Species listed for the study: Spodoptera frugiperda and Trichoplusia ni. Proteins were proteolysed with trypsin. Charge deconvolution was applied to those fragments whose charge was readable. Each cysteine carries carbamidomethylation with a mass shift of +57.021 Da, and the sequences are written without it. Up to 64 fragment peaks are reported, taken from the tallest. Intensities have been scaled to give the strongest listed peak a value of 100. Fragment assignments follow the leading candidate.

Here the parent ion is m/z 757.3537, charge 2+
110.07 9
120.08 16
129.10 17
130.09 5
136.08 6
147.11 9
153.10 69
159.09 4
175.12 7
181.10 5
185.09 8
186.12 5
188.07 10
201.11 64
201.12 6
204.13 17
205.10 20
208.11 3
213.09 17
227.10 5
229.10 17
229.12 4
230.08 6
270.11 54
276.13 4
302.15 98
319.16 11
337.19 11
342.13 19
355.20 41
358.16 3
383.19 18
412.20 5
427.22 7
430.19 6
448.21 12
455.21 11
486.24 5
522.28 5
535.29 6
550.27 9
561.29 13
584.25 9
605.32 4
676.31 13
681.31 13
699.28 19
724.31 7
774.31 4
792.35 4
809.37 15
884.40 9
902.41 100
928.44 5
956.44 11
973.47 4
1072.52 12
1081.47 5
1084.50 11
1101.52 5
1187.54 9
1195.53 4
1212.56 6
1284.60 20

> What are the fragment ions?
205.10 -> y1, 302.15 -> y2, 550.27 -> b5, 681.31 -> b6, 809.37 -> b7, 956.44 -> b8, 1084.50 -> b9, 1212.56 -> b10, 412.20 -> y3-H2O, 153.10 -> b2-H2O, 792.35 -> b7-NH3, 1195.53 -> b10-NH3, 522.28 -> a5, 928.44 -> a8, 110.07 -> Imm-H, 120.08 -> Imm-F, 159.09 -> Imm-W

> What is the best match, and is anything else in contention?
LGNQHMQFQQPW
Confidence: very high, 99%

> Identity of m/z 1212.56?
Ion: b10. m/z: 1212.56. Corresponds to the first 10 residues (LGNQHMQFQQ), charge 1+.

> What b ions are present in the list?
b5, b6, b7, b8, b9 and b10.